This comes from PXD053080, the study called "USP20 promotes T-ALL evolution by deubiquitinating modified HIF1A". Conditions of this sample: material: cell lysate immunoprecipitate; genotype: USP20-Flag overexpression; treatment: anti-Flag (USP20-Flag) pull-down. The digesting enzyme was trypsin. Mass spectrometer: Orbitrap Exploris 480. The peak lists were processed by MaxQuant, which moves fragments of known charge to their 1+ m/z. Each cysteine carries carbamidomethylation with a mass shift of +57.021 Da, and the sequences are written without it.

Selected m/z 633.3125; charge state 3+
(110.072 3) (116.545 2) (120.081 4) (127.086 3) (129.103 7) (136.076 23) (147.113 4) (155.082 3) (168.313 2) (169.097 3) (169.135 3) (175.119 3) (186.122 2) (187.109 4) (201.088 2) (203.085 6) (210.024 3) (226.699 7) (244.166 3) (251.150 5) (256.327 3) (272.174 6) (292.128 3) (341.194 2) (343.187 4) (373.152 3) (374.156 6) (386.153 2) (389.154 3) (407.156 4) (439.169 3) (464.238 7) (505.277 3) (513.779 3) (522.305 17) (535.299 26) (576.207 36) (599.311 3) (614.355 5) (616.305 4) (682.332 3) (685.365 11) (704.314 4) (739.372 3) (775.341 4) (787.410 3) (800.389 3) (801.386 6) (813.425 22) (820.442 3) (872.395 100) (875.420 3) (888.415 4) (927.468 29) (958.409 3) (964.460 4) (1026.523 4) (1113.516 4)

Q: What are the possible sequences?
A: LHSAIYQNVPAKPGACGD
ID confidence: 99%
Not ruled out: none found

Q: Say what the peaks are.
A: 110.072 imm. H; 127.086 internal PG-CO; 136.076 imm. Y; 155.082 internal PG; 169.097 internal PA; 251.150 b2; 292.128 internal YQ; 343.187 b6^2; 464.238 b8^2; 513.779 b9^2; 522.305 b5; 576.207 y6; 685.365 b6; 775.341 y8; 813.425 b7; 872.395 y9; 927.468 b8

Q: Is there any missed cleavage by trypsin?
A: None were missed.

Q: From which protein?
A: Ubiquitin carboxyl-terminal hydrolase 20 (USP20, Q9Y2K6), residues 488 to 505.

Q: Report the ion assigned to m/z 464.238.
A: At m/z 464.238 the ion is b8^2, which denotes the first 8 residues (LHSAIYQN), charge 2+.